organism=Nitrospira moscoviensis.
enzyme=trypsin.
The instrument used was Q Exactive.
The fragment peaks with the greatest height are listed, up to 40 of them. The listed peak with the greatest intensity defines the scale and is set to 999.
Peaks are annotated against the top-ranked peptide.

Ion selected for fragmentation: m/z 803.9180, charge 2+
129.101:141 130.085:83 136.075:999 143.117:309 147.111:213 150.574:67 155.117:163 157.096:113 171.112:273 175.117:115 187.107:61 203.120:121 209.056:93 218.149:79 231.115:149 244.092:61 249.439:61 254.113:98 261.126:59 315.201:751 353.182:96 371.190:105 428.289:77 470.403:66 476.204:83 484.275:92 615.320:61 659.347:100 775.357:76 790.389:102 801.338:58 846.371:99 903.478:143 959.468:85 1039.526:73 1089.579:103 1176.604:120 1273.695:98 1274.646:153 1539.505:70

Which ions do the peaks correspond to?
y1 147.11
y2 218.15
y3 315.20
y4 428.29
y6 659.35
y7 790.39
y8 903.48
y10 1089.58
y11 1176.60
b2 171.11
y1-H2O 129.10
y1-NH3 130.09
b12-H2O 1274.65
a2 143.12
internal SV 187.11
internal PSSV 371.19
internal PSSVL 484.28
immonium Y 136.08

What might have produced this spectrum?
AVYPSSVLMC[Carbamidomethyl]AIPAK
Assignment confidence: 99%
Next best: n/a

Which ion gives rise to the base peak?
Identity of m/z 136.075: immonium Y - the immonium ion of tyrosine.

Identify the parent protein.
Histidinol dehydrogenase (hisD, A0A0K2G8J1), residues 134 to 148.

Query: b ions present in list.
b2.

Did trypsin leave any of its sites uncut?
Missed cleavages: none.